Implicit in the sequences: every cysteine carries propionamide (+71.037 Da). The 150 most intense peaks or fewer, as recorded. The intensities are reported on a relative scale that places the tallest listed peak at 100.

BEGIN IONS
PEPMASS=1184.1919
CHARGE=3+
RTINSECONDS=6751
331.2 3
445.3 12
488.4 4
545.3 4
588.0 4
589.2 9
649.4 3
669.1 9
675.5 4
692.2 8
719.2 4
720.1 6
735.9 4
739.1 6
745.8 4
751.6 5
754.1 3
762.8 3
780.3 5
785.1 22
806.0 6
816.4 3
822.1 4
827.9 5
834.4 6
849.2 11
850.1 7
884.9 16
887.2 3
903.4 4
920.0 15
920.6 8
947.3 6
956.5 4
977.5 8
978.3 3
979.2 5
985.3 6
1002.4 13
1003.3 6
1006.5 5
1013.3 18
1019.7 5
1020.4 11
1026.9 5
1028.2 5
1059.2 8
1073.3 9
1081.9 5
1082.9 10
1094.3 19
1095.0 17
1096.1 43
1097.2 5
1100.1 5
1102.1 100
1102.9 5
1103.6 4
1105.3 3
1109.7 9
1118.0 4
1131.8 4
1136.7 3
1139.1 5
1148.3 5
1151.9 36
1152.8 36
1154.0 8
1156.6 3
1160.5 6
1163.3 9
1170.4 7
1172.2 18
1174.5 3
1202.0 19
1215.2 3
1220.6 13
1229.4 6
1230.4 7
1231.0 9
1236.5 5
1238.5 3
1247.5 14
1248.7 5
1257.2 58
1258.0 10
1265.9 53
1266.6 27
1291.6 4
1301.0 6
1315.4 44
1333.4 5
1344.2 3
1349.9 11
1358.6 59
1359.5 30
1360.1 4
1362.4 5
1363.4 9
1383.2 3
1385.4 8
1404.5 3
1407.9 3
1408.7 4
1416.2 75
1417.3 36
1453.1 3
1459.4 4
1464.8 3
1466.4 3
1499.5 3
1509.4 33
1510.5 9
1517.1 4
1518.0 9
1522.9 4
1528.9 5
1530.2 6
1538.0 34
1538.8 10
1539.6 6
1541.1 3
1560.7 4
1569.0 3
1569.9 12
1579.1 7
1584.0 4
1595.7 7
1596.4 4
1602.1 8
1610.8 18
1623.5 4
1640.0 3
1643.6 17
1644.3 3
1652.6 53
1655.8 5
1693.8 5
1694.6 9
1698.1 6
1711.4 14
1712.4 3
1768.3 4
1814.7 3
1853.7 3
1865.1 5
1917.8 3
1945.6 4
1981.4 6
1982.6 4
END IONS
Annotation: y3 = 331.2; y12++ = 692.2; b7 = 719.2; b8 = 834.4; y16++ = 884.9; b9-H2O = 903.4; y17++ = 920.6; y9 = 1002.4; y9 M+1 = 1003.3; y19++ = 1013.3; b10 = 1020.4; y10 = 1073.3; y20++ = 1095.0; y31+++ = 1102.1; y22++ = 1202.0; y11 = 1220.6; b12 = 1247.5; y23-H2O++ = 1257.2; y23++ or b24-H2O++ = 1265.9; y24++ = 1315.4; y26++ = 1416.2; b28++ = 1518.0; y28++ = 1538.0; y14 = 1569.9; y29++ = 1595.7; b30-NH3++ or b30-H2O++ = 1602.1; b30++ = 1610.8; y31++ = 1652.6; b18 = 1853.7
Candidate: FVGGDGWDSVQVDYADAAQGQ[+0.9840]YFANHYAADSPK
Probability: 0.50
Runners-up: FVGGDGWDSVQVDYADAAQGQYFANHYAADSPK with an M+1 precursor (0.25); FVGGDGWDSVQVDYADAAQ[+0.9840]GQYFANHYAADSPK (0.20)
From protein: Amino acid-binding protein (CPZ25_019040, A0A4P9CEZ6) | Residues: 260-292

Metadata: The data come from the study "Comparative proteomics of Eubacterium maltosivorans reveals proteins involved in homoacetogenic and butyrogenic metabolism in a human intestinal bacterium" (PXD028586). Derived from Eubacterium maltosivorans. Cleavage enzyme: trypsin. Note that the data were acquired on LTQ Orbitrap with CID fragmentation. Fragment tolerance: 0.5 m/z.